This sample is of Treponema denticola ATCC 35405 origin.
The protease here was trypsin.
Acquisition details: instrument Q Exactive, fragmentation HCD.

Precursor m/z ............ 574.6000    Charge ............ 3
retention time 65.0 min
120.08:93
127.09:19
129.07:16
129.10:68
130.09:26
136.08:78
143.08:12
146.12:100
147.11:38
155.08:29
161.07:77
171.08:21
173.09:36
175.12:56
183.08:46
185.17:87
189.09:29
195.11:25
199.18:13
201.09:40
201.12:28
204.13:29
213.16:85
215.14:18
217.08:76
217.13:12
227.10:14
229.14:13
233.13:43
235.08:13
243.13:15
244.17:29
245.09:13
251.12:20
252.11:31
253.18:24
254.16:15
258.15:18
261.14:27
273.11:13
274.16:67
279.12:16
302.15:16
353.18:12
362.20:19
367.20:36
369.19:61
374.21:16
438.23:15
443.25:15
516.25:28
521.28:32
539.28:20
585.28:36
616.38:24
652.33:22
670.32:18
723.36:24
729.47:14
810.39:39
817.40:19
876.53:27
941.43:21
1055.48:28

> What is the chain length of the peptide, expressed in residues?
14 residues in total.

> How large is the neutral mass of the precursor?
That works out to 1720.778 Da: (m/z − 1.00728) × 3.

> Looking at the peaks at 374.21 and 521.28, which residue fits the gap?
The spacing comes out at 147.07. That corresponds to phenylalanine (F), residue mass 147.07.

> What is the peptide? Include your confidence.
[+42.0106]-M[+15.9949]IINHNMSAMFAQR [0.85]; or something else [0.15]

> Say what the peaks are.
120.08,immonium F
175.12,y(1)
810.39,y(7)
521.28,y(4)
1055.48,y(9)
261.14,y(4) 2+
723.36,y(6)
652.33,y(5)
941.43,y(8)
374.21,y(3)